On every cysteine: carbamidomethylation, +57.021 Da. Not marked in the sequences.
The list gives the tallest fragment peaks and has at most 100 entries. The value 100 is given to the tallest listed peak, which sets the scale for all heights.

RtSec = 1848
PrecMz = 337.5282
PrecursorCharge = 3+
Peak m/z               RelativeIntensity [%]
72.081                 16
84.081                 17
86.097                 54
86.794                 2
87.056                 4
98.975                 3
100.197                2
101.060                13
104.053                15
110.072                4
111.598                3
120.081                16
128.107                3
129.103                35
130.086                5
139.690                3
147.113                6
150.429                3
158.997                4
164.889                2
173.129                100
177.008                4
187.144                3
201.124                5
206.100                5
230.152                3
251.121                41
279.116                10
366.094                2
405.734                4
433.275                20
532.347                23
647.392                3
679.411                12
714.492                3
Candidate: SIMFVGTKK
P(correct): 0.99
Other contenders: -
Elemental formula: C46H79N11O12S | Monoisotopic mass: 1009.5630 Da | Mass error: -0.3 ppm | Share of listed intensity explained: 85% | Backbone bonds with an ion: 5 of 8 | Precursor neutral mass: 1009.563 Da
Fragment assignments: y(1)+ 147.113, y(4)+ 433.275, y(5)+ 532.347, y(6)+ 679.411, y(7)++ 405.734, b(2)+ 201.124, y(1)-H2O+ 129.103, y(1)-NH3+ 130.086, a(2)+ 173.129, internal-TK 230.152, internal-MF-CO 251.121, internal-MF 279.116, immonium V 72.081, immonium K-NH3 84.081, immonium L/I 86.097, immonium M 104.053, immonium F 120.081

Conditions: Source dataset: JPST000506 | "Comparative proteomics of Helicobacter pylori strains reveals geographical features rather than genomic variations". Protease: trypsin.